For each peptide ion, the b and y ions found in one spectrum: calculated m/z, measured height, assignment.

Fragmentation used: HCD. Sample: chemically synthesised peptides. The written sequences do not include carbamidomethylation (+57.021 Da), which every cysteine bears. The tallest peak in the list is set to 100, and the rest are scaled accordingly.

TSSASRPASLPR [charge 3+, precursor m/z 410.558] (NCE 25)
136.589  1% = y2^2+
175.119  1% = y1
189.087  9% = b2
193.132  1% = y3^2+
236.648  1% = y4^2+
272.172  1% = y2
276.119  1% = b3
295.648  1% = b6^2+
320.692  1% = y6^2+
347.156  1% = b4
385.256  1% = y3
398.743  1% = y7^2+
442.259  8% = y8^2+
472.288  1% = y4
477.778  16% = y9^2+
521.294  100% = y10^2+
543.325  1% = y5
564.810  34% = y11^2+
590.289  1% = b6
640.378  3% = y6

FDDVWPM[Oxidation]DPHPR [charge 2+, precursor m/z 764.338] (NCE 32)
175.119  2% = y1
263.103  12% = b2
272.172  14% = y2
378.130  79% = b3
384.677  1% = y6^2+
409.231  1% = y3
433.203  18% = y7^2+
477.198  15% = b4
506.283  100% = y4
526.243  8% = y8^2+
621.310  4% = y5
633.290  1% = y10^2+
663.277  11% = b5
760.330  1% = b6
768.346  4% = y6
865.398  79% = y7
1051.478  19% = y8
1150.546  1% = y9
1256.504  1% = b10
1265.573  1% = y10
1380.600  1% = y11

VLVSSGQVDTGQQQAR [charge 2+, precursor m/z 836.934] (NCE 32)
175.119  12% = y1
213.160  100% = b2
246.156  14% = y2
312.228  15% = b3
374.215  11% = y3
399.260  8% = b4
502.273  14% = y4
630.332  7% = y5
671.372  9% = b7
681.324  3% = y13^2+
687.353  31% = y6
730.858  3% = y14^2+
788.401  51% = y7
903.428  88% = y8
1002.496  55% = y9
1130.555  18% = y10
1187.576  47% = y11
1274.608  44% = y12
1361.640  68% = y13
1460.709  18% = y14

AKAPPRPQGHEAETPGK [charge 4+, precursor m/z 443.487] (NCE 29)
147.113  6% = y1
200.139  16% = b2
204.134  5% = y2
271.176  5% = b3
301.187  15% = y3
390.544  4% = b11^3+
402.235  5% = y4
414.223  4% = b12^3+
500.923  79% = y14^3+
520.791  7% = b10^2+
524.602  100% = y15^3+
542.278  5% = b16^3+
567.301  9% = y16^3+
575.778  5% = y11^2+
602.314  8% = y6
702.355  41% = y13^2+
731.357  6% = y7
750.881  8% = y14^2+